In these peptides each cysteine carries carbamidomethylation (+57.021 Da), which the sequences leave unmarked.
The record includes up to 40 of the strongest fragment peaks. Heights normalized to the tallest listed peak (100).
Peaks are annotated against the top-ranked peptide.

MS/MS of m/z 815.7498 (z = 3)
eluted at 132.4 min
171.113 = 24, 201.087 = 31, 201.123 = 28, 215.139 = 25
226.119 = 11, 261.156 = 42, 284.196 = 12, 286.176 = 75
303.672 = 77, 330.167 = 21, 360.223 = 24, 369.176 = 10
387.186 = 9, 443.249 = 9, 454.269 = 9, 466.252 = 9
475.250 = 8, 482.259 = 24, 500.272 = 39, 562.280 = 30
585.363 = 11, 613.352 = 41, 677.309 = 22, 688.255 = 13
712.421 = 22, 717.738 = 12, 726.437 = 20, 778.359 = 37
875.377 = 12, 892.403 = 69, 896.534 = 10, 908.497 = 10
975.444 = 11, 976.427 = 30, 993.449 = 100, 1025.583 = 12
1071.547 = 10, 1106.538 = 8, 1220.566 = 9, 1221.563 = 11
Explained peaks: 261.16 (y2 +NK); 360.22 (y3 +V); 475.25 (y4 +D); 562.28 (y5 +S); 677.31 (y6 +D); 778.36 (y7 +T); 892.40 (y8 +N); 993.45 (y9 +T); 1106.54 (y10 +L); 1220.57 (y11 +N); 171.11 (b2 +LG); 284.20 (b3 +L); 500.27 (b5 +SE); 613.35 (b6 +I); 726.44 (b7 +I); 896.53 (b9 +VA); 1025.58 (b10 +E); 875.38 (y8-NH3); 975.44 (y9-H2O); 976.43 (y9-NH3); 482.26 (b5-H2O); 585.36 (a6); 201.09 (int AE); 201.12 (int LS); 215.14 (int LT); 330.17 (int LSE); 387.19 (int GLSE); 443.25 (int LSEI); 1221.56 (y11 iso1)
Candidates:
  LGLSEIIVAEAENLTNTDSDVNK [0.99]
Elemental formula: C103H173N27O41
Calculated monoisotopic mass: 2444.2282 Da
Precursor error: -0.3 ppm
Bond coverage: 17 of 22
Protein: Endonuclease MutS2 (mutS2, Q8DSD1)
Taxon: Streptococcus mutans
Residues whose order the peaks leave open: L1-G2, S4-E5, V8-A9, A11-E12, N22-K23

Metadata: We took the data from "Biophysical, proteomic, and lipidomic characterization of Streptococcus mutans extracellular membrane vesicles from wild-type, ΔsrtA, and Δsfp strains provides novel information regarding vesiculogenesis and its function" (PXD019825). The sample was prepared from Streptococcus mutans serotype C. Proteins were cut into peptides with trypsin. What were the spectra measured on? Q Exactive HF.